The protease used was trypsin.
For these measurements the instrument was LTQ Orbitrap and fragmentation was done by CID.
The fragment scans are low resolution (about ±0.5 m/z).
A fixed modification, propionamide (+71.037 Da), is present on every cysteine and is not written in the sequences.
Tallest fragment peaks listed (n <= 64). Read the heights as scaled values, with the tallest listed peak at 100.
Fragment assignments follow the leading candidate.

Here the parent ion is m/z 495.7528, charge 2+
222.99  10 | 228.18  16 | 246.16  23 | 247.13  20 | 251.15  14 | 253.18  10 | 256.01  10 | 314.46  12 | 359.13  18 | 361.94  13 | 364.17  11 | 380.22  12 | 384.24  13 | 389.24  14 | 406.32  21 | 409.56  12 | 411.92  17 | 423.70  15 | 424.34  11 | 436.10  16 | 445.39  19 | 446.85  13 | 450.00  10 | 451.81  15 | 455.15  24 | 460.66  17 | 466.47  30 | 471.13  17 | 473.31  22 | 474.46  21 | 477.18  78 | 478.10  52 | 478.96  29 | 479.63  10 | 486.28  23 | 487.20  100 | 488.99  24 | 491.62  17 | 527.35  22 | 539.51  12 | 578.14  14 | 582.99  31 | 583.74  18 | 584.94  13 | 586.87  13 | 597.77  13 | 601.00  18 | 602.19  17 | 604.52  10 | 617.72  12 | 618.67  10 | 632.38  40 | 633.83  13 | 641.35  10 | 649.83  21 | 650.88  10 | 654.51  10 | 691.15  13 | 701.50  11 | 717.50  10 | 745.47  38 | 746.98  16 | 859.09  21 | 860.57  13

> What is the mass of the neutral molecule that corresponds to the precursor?
First m/z − 1.00728, then × 2: 989.491 Da.

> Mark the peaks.
y3 +LEK 389.24
y5 +NE 632.38
y6 +I 745.47
b2 +MN 246.16
b3 +I 359.13
b4 +N 473.31
b2-H2O 228.18
parent-H2O²⁺ 487.20

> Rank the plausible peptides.
  MNINELEK | very likely

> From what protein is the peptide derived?
Biotin carboxyl carrier protein of acetyl-CoA carboxylase (accB, A0A4P9C5S3), residues 1 to 8.

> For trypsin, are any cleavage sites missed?
Missed sites: 0.